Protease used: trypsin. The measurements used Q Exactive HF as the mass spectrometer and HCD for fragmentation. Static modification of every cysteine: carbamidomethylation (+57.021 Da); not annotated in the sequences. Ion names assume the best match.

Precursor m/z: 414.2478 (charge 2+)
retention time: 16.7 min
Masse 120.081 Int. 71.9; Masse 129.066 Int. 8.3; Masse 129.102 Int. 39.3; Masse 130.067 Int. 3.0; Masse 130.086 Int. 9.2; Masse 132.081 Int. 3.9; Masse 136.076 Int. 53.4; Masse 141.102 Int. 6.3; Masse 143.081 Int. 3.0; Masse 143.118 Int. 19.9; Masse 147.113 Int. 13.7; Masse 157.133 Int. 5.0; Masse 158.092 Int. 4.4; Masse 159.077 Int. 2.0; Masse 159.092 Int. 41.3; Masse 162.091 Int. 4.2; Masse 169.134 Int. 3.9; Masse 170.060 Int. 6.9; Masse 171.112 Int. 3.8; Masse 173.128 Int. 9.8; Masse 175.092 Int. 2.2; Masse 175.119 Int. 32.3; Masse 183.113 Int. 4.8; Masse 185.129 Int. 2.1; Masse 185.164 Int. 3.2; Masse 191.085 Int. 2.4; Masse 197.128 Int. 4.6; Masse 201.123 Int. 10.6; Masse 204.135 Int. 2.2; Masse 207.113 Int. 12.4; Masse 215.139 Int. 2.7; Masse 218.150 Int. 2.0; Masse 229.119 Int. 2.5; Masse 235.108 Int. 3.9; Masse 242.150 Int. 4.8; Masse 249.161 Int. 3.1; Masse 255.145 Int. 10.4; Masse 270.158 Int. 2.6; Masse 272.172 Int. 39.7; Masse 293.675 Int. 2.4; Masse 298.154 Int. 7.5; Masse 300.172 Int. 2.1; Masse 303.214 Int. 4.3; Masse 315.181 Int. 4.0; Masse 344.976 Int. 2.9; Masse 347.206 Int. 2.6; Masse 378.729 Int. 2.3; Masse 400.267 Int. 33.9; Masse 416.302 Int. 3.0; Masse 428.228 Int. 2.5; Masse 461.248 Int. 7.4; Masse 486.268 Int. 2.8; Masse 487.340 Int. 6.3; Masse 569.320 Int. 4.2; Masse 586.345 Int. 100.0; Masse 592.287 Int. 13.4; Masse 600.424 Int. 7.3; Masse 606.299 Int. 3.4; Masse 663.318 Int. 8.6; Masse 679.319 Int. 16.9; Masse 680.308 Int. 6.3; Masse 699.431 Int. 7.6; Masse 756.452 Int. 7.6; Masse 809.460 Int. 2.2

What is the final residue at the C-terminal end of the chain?
Arginine, written R.

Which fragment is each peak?
586.345 -> y4, 159.092 -> imm(W), 272.172 -> y2, 400.267 -> y3, 175.119 -> y1, 143.118 -> internal GI-CO, 255.145 -> y2-NH3, 129.066 -> b2, 699.431 -> y5, 756.452 -> y6, 242.150 -> b3, 158.092 -> y1-NH3, 569.320 -> y4-NH3, 315.181 -> internal WK, 171.112 -> internal GI, 428.228 -> b4, 293.675 -> y4++, 378.729 -> y6++, 300.172 -> internal IW

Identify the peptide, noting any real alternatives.
1. AGIWKPR (0.99)

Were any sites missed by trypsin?
Missed sites: 0.